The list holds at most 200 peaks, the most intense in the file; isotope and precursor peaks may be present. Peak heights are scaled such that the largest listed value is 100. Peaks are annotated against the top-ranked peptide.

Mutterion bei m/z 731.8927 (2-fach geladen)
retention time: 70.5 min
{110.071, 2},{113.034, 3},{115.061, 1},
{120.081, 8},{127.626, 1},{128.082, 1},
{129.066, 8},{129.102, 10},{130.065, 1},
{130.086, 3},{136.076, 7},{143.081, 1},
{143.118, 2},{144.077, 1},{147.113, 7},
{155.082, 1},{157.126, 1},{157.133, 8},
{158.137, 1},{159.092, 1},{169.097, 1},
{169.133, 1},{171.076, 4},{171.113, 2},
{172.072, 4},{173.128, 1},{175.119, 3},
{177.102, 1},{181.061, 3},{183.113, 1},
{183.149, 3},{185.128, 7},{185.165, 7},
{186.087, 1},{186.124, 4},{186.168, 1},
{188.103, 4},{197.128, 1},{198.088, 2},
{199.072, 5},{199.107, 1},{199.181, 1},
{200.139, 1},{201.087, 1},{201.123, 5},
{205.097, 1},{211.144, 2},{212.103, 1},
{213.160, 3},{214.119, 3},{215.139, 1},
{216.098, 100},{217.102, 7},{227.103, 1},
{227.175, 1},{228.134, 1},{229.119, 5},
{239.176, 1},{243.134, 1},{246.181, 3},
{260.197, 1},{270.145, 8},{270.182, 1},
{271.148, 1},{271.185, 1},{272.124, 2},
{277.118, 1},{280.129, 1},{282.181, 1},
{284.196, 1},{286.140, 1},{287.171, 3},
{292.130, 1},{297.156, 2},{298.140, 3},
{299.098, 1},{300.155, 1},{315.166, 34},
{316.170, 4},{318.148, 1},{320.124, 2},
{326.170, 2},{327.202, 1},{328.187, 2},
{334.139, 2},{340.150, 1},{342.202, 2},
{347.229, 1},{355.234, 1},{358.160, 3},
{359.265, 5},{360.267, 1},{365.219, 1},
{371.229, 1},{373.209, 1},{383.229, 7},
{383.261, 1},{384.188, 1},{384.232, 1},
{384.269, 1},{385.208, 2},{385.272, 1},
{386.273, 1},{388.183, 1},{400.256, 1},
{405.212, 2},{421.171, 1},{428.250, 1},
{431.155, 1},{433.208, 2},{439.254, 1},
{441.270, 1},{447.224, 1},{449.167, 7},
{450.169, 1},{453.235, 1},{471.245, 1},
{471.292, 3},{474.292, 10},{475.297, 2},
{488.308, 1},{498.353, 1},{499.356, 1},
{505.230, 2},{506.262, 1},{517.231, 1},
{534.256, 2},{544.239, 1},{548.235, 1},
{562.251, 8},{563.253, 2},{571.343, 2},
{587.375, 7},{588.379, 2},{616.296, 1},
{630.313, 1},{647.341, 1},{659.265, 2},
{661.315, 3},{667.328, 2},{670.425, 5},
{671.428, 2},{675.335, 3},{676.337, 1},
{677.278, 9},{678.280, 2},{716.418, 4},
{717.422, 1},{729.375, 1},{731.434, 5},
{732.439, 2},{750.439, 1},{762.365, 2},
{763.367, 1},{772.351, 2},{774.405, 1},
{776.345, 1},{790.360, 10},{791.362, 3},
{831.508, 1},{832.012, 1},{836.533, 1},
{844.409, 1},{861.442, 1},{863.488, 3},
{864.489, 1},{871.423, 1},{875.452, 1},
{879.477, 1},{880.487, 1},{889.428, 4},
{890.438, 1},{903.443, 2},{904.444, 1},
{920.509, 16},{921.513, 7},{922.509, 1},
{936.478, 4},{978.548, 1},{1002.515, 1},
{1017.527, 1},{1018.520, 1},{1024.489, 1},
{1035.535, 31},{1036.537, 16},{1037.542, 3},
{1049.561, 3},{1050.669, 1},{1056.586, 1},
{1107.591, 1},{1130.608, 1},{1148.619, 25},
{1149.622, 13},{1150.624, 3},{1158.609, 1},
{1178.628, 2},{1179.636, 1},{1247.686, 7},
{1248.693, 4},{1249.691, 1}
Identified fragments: y1 = 147.113 | y2 = 246.181 | y3 = 359.265 | y4 = 474.292 | y5 = 587.375 | y6 = 716.418 | y7 = 863.488 | y8 = 920.509 | y9 = 1035.535 | y10 = 1148.619 | y11 = 1247.686 | b2 = 216.098 | b3 = 315.166 | b4 = 428.250 | y1-H2O = 129.102 | y1-NH3 = 130.086 | y9-H2O = 1017.527 | y10-H2O = 1130.608 | b2-H2O = 198.088 | b2-NH3 = 199.072 | b3-H2O = 297.156 | b3-NH3 = 298.140 | a2 = 188.103 | a3 = 287.171 | a4 = 400.256 | internal GF-CO = 177.102 | internal VI-CO = 185.165 | internal NV-CO = 186.124 | internal ID-CO = 201.123 | internal GF = 205.097 | internal VI = 213.160 | internal NV = 214.119 | internal EI-CO = 215.139 | internal ID = 229.119 | internal EI = 243.134 | internal FE = 277.118 | internal IDG = 286.140 | internal DGF = 320.124 | internal NVI = 327.202 | internal VID = 328.187 | internal GFE = 334.139 | internal EID-H2O = 340.150 | internal IDL = 342.202 | internal EID = 358.160 | internal VIDG = 385.208 | internal IDGF = 433.208 | internal IDLV = 441.270 | internal GFEI = 447.224 | internal DGFE = 449.167 | internal EIDL = 471.245 | internal FEID = 505.230 | imm. F = 120.081 | internal VI-CO isotope = 186.168 | b2 isotope = 217.102 | b3 isotope = 316.170 | y3 isotope = 360.267 | internal DGFE isotope = 450.169 | y4 isotope = 475.297 | y5 isotope = 588.379 | y6 isotope = 717.422 | y7 isotope = 864.489 | y8 isotope = 921.513 | y8 2nd isotope = 922.509 | y9 isotope = 1036.537 | y9 2nd isotope = 1037.542 | y10 isotope = 1149.622 | y10 2nd isotope = 1150.624 | y11 isotope = 1248.693 | y11 2nd isotope = 1249.691
Candidate: TNVIDGFEIDLVK (prob. 0.99)
Modified residues: none | Formula: C66H107N15O22 | Calculated monoisotopic mass: 1461.7715 Da | Precursor mass error: -0.5 ppm | Share of listed intensity explained: 64% | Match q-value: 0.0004

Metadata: Proteolysis: trypsin. Fragmentation by HCD; spectra measured on Orbitrap Exploris 480.